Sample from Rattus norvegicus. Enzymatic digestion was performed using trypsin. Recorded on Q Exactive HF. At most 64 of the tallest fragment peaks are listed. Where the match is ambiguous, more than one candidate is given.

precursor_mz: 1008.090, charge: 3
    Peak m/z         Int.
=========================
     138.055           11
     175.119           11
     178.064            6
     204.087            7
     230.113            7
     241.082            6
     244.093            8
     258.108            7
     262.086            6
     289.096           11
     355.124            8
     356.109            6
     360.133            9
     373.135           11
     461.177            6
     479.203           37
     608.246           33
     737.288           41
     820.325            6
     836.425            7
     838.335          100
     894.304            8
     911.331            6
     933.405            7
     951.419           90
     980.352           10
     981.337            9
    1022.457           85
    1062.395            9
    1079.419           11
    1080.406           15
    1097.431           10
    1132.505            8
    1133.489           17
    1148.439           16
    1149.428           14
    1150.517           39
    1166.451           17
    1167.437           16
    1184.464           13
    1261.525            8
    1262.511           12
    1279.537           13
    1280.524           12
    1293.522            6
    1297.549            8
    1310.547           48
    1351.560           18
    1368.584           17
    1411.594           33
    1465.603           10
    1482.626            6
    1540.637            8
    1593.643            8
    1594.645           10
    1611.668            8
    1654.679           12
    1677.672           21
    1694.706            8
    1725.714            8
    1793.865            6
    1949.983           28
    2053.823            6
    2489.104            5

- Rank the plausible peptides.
  QEDC[Carbamidomethyl]PGSHSVSLANETC[Carbamidomethyl]QALTEEGSC[Carbamidomethyl]R, very strong, 99%

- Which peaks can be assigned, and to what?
  y1 +R 175.12
y4 +GSC[Carbamidomethyl] 479.20
y5 +E 608.25
y6 +E 737.29
y7 +T 838.34
y8 +L 951.42
y9 +A 1022.46
y10 +Q 1150.52
y11 +C[Carbamidomethyl] 1310.55
y12 +T 1411.59
y13 +E 1540.64
y14 +N 1654.68
y15 +A 1725.71
b2 +QE 258.11
b3 +D 373.14
b8 911.33
b10 +SV 1097.43
b11 +S 1184.46
b12 +L 1297.55
b13 +A 1368.58
b14 +N 1482.63
b15 +E 1611.67
y7-H2O 820.33
y8-H2O 933.41
y10-H2O 1132.51
y10-NH3 1133.49
y11-NH3 1293.52
b2-NH3 241.08
b3-H2O 355.12
b3-NH3 356.11
b8-NH3 894.30
b9-H2O 980.35
b9-NH3 981.34
b10-H2O 1079.42
b10-NH3 1080.41
b11-H2O 1166.45
b11-NH3 1167.44
b12-H2O 1279.54
b12-NH3 1280.52
b13-NH3 1351.56
b14-NH3 1465.60
b15-NH3 1594.65
b16-H2O 1694.71
b19-H2O 2053.82
a2 230.11
internal NE 244.09
internal TC[Carbamidomethyl] 262.09
internal C[Carbamidomethyl]Q 289.10
internal C[Carbamidomethyl]QA 360.13